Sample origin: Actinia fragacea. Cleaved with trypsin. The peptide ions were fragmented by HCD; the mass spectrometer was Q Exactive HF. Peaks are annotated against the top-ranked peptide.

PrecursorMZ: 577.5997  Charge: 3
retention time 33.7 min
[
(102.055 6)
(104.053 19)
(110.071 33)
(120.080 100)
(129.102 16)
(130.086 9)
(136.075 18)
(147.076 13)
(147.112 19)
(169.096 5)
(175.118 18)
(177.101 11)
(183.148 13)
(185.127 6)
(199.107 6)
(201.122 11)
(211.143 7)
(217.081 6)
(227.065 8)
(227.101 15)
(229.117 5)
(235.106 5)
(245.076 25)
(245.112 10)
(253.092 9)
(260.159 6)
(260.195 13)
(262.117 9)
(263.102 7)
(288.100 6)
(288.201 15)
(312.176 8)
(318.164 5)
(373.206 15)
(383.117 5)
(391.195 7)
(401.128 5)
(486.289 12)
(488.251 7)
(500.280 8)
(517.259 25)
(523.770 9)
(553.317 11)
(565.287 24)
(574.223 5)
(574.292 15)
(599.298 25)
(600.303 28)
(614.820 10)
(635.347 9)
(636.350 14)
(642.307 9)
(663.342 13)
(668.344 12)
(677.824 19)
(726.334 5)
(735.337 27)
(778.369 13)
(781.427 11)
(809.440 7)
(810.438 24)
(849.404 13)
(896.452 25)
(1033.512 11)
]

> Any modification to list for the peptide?
No, there is none to report.

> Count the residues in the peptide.
15 amino acid residues.

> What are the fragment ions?
| m/z | ion |
|---|---|
| 175.118 | y1 +R |
| 312.176 | y2 +H |
| 553.317 | y4 +QI |
| 668.344 | y5 +D |
| 781.427 | y6 +L |
| 896.452 | y7 +D |
| 1033.512 | y8 +H |
| 517.259 | y8^2 |
| 642.307 | y10^2 +SY |
| 677.824 | y11^2 +A |
| 735.337 | y12^2 +D |
| 262.117 | b3 +GGF |
| 726.334 | y12-H2O^2 |
| 110.071 | imm. H |
| 120.080 | imm. F |
| 136.075 | imm. Y |

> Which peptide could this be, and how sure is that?
1. GGFDASYHDLDQIHR	confident

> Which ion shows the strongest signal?
At m/z 120.080: imm. F, corresponding to the immonium ion of phenylalanine.

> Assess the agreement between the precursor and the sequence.
The error is -2.1 ppm relative to the theoretical m/z of 577.6009.